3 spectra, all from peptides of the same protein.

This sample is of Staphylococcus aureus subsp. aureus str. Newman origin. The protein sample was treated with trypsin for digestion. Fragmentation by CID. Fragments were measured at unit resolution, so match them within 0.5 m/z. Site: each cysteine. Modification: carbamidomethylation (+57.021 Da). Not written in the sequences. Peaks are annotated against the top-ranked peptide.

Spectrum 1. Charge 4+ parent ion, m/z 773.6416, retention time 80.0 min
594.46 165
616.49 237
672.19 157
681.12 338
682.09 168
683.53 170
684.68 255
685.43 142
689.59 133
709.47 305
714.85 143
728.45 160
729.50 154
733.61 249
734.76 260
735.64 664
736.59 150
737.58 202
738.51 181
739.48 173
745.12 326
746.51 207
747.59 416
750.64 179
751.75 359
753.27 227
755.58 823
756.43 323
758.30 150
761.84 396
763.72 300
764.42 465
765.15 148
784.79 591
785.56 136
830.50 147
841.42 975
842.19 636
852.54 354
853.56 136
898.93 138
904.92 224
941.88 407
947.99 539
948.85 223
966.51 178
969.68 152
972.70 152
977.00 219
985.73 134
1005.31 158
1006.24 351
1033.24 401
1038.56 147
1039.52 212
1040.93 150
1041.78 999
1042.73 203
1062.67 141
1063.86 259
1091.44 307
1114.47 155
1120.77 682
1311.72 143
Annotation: y10 2+ 616.49 | y5 683.53 | y18 3+ 709.47 | y12 2+ 735.64 | y19 3+ 747.59 | y13 2+ 784.79 | y14 2+ 841.42 | b8 852.54 | b8 iso1 853.56 | b9 966.51 | y26 3+ 985.73 | y17 2+ 1006.24 | y18 2+ 1063.86 | y19 2+ 1120.77 | b12 1311.72
ID: HIESTNGINDDDVIVTHDAVR[Label:13C(6)15N(4)]PFLTHR[Label:13C(6)15N(4)] (firm, 99%)

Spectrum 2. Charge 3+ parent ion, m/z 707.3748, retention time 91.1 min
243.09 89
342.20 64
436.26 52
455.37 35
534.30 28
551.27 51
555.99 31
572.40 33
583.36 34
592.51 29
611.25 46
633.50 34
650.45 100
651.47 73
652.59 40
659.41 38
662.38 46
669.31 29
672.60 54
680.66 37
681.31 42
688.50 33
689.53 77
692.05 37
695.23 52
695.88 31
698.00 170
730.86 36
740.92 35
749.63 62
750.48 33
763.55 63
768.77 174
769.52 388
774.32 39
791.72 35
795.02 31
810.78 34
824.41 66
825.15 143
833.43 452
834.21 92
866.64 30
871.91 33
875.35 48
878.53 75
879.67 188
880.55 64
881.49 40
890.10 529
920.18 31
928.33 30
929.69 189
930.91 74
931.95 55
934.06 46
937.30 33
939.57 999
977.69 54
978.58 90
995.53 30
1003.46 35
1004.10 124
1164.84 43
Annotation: b2 243.09 | b3 342.20 | b4 455.37 | b5 583.36 | y13 2+ 740.92 | y14 2+ 769.52 | y15 2+ 833.43 | y16 2+ 890.10 | b17 2+ 934.06 | y17 2+ 939.57 | y18 2+ 1004.10
ID: IEVIQGGSDR[Label:13C(6)15N(4)]NDTIMNIVK[Label:13C(6)15N(2)] (firm, 99%)

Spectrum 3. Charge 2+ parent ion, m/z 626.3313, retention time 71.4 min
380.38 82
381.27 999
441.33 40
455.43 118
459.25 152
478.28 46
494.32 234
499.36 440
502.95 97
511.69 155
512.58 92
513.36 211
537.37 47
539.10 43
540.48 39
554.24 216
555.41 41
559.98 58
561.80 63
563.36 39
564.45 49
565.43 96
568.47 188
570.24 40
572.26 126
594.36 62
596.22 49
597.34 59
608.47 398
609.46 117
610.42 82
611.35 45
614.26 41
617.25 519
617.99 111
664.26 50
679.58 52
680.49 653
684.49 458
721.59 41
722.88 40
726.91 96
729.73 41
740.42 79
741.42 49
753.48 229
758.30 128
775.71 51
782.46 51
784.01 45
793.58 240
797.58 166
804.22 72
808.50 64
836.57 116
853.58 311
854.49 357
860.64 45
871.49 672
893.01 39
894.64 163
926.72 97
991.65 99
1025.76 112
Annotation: y3 381.27 | b4-H2O 441.33 | b4 459.25 | y4 494.32 | b5-H2O 554.24 | y5 565.43 | b5 572.26 | precursor-H2O 2+ 617.25 | y6 680.49 | b7-H2O 740.42 | b7 758.30 | y7 793.58 | b8-NH3 854.49 | b8 871.49 | y8 894.64
ID: DNQTIDAIPVR[Label:13C(6)15N(4)] (firm, 99%)

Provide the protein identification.
Ribitol-5-phosphate cytidylyltransferase 1 (tarI1, Q99WW8).

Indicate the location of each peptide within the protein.
IEVIQGGSDRNDTIMNIVK (75-93), HIESTNGINDDDVIVTHDAVRPFLTHR (94-120), DNQTIDAIPVR (150-160).

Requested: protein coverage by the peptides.
The covered part amounts to 57 of 238 residues (24%).